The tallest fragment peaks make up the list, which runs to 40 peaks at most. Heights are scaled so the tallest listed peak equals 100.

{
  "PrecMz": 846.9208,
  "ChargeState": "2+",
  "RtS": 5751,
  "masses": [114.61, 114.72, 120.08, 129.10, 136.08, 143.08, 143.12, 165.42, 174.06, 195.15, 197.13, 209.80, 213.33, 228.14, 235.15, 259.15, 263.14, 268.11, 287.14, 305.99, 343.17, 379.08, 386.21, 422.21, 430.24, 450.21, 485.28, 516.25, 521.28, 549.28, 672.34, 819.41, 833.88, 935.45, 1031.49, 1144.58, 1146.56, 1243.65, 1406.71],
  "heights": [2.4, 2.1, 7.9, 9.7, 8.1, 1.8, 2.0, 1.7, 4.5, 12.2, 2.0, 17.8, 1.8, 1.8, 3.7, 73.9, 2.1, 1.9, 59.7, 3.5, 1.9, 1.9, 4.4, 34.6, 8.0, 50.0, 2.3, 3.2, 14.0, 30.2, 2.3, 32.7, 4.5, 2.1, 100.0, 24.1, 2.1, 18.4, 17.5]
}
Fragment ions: 430.24 = y4; 672.34 = y6 +QN; 819.41 = y7 +F; 1031.49 = y9 +PD; 516.25 = y9++; 1144.58 = y10 +I; 1243.65 = y11 +V; 1406.71 = y12 +Y; 174.06 = b1 +(ac)-M; 287.14 = b2 +I; 450.21 = b3 +Y; 549.28 = b4 +V; 259.15 = a2; 422.21 = a3; 521.28 = a4; 235.15 = int(YV-CO); 263.14 = int(YV); 120.08 = imm F; 136.08 = imm Y
Suggested sequence: (ac)-MIYVIPDFQNPTGR
Estimated probability: 0.85
Could also be: none
PTMs: acetylation on the N-terminus | Chemical formula: C77H117N19O22S | Precursor error: -4.2 ppm | Intensity explained: 86% | Protein match: Aminotransferase (CD630_36640, Q181R8) | Position in protein: 167-180 | Organism: Clostridioides difficile | Neutral mass: 1691.827 Da

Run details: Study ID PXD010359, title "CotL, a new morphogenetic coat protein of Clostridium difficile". Taxonomy: Clostridioides difficile 630. Digested with trypsin. How were the spectra acquired? On Q Exactive HF, using HCD.